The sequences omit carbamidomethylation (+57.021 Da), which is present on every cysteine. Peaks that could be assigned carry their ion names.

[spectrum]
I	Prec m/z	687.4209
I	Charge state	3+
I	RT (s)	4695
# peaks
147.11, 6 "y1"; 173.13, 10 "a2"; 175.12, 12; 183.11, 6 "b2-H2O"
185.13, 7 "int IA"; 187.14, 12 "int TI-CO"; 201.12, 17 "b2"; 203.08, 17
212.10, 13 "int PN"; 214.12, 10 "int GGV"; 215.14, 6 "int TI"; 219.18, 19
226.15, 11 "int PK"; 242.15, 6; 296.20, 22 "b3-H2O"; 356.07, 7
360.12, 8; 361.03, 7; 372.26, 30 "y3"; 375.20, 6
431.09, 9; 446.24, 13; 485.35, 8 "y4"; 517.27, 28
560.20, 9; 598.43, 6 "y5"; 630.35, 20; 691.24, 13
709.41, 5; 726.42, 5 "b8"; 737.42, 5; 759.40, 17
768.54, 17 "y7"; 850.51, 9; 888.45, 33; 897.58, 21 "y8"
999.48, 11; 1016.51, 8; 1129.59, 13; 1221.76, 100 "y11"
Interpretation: VTIAQGGVLPNIQ[Deamidated]AVLLPKK (very likely)
PTMs: deamidation on Q13
Chemical formula: C95H166N24O26
Precursor mass error: +0.2 ppm
Intensity explained: 53%
Bonds covered: 9 of 19
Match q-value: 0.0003
Residues the ladder does not order: V1-T2, I3-V8, P10-I12, A14-V15, P18-K19

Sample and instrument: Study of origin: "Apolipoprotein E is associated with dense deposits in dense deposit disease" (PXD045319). This sample is of Homo sapiens origin. Conditions of this sample: material: laser-microdissected glomeruli (FFPE kidney biopsy); clinical group: C3 glomerulonephritis. Proteolysis was carried out with trypsin.